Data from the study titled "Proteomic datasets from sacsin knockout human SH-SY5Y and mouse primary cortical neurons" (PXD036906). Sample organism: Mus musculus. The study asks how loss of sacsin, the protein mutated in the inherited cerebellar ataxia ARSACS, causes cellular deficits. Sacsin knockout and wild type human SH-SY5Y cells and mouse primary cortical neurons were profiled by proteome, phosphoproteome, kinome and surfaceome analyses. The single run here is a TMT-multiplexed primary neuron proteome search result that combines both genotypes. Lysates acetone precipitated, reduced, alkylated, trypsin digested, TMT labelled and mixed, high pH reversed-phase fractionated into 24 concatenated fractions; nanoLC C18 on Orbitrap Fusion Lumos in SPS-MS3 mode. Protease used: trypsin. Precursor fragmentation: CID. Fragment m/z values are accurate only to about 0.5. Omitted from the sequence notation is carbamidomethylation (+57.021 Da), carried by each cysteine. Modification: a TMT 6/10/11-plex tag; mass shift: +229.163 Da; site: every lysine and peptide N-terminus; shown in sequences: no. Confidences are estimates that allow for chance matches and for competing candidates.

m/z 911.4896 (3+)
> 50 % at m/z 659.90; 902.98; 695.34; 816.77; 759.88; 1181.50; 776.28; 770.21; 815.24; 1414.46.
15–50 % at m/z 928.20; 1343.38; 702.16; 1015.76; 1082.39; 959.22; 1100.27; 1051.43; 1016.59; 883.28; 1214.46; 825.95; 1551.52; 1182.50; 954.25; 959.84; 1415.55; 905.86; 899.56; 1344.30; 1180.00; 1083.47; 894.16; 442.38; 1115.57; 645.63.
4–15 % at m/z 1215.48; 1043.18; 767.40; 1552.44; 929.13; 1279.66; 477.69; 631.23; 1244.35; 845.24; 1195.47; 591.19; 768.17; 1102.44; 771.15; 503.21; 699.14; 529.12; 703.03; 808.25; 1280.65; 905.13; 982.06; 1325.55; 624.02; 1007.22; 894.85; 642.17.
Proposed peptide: LGELGAIAQVHAENGDIIAQEQAR [99%]
Formula: C114[13C]4H195N34[15N]O39; Explained intensity: 87%; Bonds covered: 21 of 23; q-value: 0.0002; Precursor neutral mass: 2731.447 Da
Fragment matches: 659.90 [b11(2+)]; 902.98 [b16(2+)]; 695.34 [b12(2+)]; 816.77 [b14(2+)]; 759.88 [b13(2+)]; 1181.50 [b10]; 776.28 [y14(2+)]; 770.21 [b6]; 815.24 [y7]; 1414.46 [y13]; 928.20 [y8]; 1343.38 [y12]; 702.16 [y6]; 1015.76 [b18(2+)]; 1082.39 [b9]; 959.22 [b17(2+)]; 1100.27 [y10]; 1051.43 [b19(2+)]; 883.28 [b7]; 1214.46 [y11]; 825.95 [y15(2+)]; 1551.52 [y14]; 1182.50 [b10 M+1]; 954.25 [b8]; 1415.55 [y13 M+1]; 1344.30 [y12 M+1]; 1180.00 [b21(2+)]; 1083.47 [b9 M+1]; 1115.57 [b20(2+)]; 1215.48 [y11 M+1]; 1043.18 [y9]; 1552.44 [y14 M+1]; 929.13 [y8 M+1]; 1279.66 [b23(2+)]; 477.69 [b8(2+)]; 631.23 [y5]; 1244.35 [b22(2+)]; 845.24 [b15(2+)]; 1195.47 [y23(2+)]; 591.19 [b10(2+)]; 1102.44 [y21(2+)]; 771.15 [b6 M+1]; 529.12 [b3]; 703.03 [y6 M+1]; 808.25 [b14-17(2+) or b14-18(2+)]; 982.06 [y18(2+)]; 1325.55 [y12-18]; 624.02 [b4-18]; 642.17 [b4]